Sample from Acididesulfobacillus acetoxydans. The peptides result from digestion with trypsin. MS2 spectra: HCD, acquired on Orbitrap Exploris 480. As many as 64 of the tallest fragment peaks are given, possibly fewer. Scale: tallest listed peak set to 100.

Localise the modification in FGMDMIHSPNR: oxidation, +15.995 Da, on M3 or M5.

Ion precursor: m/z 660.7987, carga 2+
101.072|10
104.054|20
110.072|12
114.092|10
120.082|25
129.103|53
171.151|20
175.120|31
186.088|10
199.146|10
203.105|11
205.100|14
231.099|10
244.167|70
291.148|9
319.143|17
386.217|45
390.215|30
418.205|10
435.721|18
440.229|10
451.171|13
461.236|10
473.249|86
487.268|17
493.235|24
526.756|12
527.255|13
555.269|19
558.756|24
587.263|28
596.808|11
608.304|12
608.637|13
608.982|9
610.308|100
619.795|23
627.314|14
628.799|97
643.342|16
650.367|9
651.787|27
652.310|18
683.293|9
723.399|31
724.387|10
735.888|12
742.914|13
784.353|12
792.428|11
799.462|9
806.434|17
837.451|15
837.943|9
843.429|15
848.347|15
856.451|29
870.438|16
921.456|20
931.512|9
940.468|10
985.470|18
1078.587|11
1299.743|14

The modification lies on M5, hence FGMDM[+15.9949]IHSPNR. y7^2+ at 435.721, y8^2+ at 493.235 and y8 at 985.470 can be matched with the modification on M5, but not with it on M3.

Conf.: almost certain
Fragment matches: y1 175.120; y3 386.217; y4 473.249; y5 610.308; y6 723.399; y7 870.438; y7^2+ 435.721; y8 985.470; y8^2+ 493.235; y9^2+ 558.756; y10^2+ 587.263; b2 205.100; b4 451.171; b7 848.347; y7-64 806.434; y8-64^2+ 461.236; y9-64^2+ 526.756; y10-64^2+ 555.269; b7-64 784.353; parent-64^2+ 628.799; parent-18^2+ 651.787; immonium M 104.054; immonium H 110.072; immonium F 120.082; y9-64^2+ isotope 527.255